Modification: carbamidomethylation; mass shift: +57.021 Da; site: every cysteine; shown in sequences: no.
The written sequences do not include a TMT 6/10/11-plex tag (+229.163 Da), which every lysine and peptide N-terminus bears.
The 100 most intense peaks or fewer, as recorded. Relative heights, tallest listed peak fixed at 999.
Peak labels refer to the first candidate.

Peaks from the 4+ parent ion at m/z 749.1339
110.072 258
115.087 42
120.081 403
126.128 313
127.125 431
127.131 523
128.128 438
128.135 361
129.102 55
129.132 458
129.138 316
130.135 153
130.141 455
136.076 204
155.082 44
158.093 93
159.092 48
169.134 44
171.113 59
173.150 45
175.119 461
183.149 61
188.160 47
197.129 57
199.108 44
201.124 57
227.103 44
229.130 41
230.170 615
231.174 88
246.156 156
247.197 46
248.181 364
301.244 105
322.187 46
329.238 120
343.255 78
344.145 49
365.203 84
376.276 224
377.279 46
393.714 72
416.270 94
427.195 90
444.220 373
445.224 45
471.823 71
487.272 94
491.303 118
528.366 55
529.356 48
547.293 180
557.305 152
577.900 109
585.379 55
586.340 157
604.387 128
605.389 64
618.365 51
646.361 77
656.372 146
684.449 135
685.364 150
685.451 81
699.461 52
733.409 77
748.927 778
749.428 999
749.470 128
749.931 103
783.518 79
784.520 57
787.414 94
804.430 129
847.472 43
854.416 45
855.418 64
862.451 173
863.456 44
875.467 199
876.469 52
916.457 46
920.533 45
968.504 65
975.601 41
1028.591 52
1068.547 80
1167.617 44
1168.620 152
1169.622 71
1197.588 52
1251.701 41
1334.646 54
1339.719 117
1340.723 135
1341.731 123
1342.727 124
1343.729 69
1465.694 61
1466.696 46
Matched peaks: 110.072 is imm H, 120.081 is imm F, 126.128 is reporter ion, 127.125 is reporter ion, 127.131 is reporter ion, 128.128 is reporter ion, 128.135 is reporter ion, 129.132 is reporter ion, 129.138 is reporter ion, 130.135 is reporter ion, 130.141 is reporter ion, 136.076 is imm Y, 158.093 is y1-NH3, 175.119 is y1, 229.130 is y2-NH3, 230.170 is cleaved tag, 231.174 is cleaved tag M+1, 246.156 is y2, 487.272 is b2, 586.340 is b3, 733.409 is b4, 862.451 is b5, 863.456 is b5 M+1, 1068.547 is y9, 1197.588 is y10, 1334.646 is y11, 1465.694 is y12, 1466.696 is y12 M+1
Rank 1: EQVFELPTGGAAVMHEGDNLLYFAR (firm)
Modifications: only the fixed ones | Monoisotopic mass: 2992.4956 Da | Error: +3.6 ppm | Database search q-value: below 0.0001 | Measured neutral mass: 2992.506 Da | Residues the ladder does not order: E1-Q2, L6-V13, G17-F23
Likely also present: VSILGFGAFEAR (2+), giving 416.270 is b2, 529.356 is b3, 699.461 is b5, 854.416 is y8, 1167.617 is y11

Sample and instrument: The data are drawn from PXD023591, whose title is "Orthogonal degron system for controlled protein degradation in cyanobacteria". In terms of species, the sample is from Synechococcus elongatus PCC 7942 = FACHB-805. Conditions of this sample: strain: PCC 7942; method: TMT labelling, nanoLC-MS/MS Q Exactive HF-X, HCD DDA; mixed conditions: uninduced, 2 h induced, 4 h induced degron system (3 replicates each). The digestion used trypsin.